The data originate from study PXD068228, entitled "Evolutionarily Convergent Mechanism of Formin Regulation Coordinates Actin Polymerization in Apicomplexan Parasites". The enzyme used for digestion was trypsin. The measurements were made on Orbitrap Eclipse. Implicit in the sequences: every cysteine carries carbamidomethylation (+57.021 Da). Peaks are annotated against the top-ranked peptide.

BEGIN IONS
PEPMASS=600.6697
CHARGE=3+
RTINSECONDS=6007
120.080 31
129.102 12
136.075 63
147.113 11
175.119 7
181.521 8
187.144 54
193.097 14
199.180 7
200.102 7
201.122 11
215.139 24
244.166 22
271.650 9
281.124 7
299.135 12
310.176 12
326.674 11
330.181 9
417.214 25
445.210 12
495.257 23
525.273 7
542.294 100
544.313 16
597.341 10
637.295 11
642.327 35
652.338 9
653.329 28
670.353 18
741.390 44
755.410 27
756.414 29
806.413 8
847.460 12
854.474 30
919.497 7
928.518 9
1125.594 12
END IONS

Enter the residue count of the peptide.
A total of 17 residues.

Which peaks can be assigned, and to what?
ion	m/z
y1 +K	147.113
y2 +P	244.166
y5 +PSN	542.294
y5(2+)	271.650
y6 +Q	670.353
y7 +A	741.390
y8 +L	854.474
y11 +DGV	1125.594
b2 +TL	215.139
b8	847.460
y1-18	129.102
y5-17	525.273
y6-18	652.338
y6-17	653.329
y6-18(2+)	326.674
b5-18	544.313
b9-18	928.518
a2	187.144
internal AQ	200.102
internal TV	201.122
internal PSN-18	281.124
internal PSN	299.135
imm. F	120.080

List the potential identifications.
* TLFTVIDGVLAQPSNPK (prob. 0.99)

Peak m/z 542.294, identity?
Identity of m/z 542.294: y5 - the last 5 residues (PSNPK), charge 1+.